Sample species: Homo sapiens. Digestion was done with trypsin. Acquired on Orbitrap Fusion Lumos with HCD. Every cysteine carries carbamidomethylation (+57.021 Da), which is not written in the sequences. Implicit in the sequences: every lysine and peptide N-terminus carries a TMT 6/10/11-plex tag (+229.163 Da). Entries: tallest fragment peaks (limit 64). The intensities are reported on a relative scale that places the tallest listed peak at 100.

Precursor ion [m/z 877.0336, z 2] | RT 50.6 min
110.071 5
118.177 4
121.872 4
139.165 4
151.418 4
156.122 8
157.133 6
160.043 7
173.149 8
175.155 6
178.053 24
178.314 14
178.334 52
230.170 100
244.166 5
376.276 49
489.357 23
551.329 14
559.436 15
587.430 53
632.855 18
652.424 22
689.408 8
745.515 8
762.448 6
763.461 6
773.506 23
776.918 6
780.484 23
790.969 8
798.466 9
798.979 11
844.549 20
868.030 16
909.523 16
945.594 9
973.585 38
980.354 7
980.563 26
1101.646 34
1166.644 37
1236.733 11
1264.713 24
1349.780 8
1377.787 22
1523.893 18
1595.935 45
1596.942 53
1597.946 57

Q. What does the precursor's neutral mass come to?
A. It is 1752.053 Da, since (m/z − 1.00728) × 2 gives that value.

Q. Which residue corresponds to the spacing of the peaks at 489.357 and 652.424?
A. Measured gap 163.067 versus residue mass 163.063: a match to tyrosine (Y).

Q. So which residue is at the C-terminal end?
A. K = lysine.

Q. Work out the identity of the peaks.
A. y1+ +K = 376.28 | y2+ +L = 489.36 | y3+ +Y = 652.42 | y4+ +Q = 780.48 | y5+ +E = 909.52 | y6+ +A = 980.56 | y7+ +W = 1166.64 | b1+ +K = 587.43 | b2+ +W = 773.51 | b3+ +A = 844.55 | b4+ +E = 973.59 | b5+ +Q = 1101.65 | b5++ = 551.33 | b6+ +Y = 1264.71 | b6++ = 632.86 | b7+ +L = 1377.79 | b7++ = 689.41 | y4-NH3+ = 763.46 | a1+ = 559.44 | a2+ = 745.52 | a4+ = 945.59 | parent-H2O++ = 868.03 | whole tag = 230.17

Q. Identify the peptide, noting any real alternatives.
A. KWAEQYLK (0.99)

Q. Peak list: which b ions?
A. b1, b2, b3, b4, b5, b6 and b7.

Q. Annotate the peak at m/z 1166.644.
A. Ion: y7+. m/z: 1166.644. Corresponds to the last 7 residues (WAEQYLK), charge 1+.

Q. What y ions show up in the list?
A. y1, y2, y3, y4, y5, y6 and y7.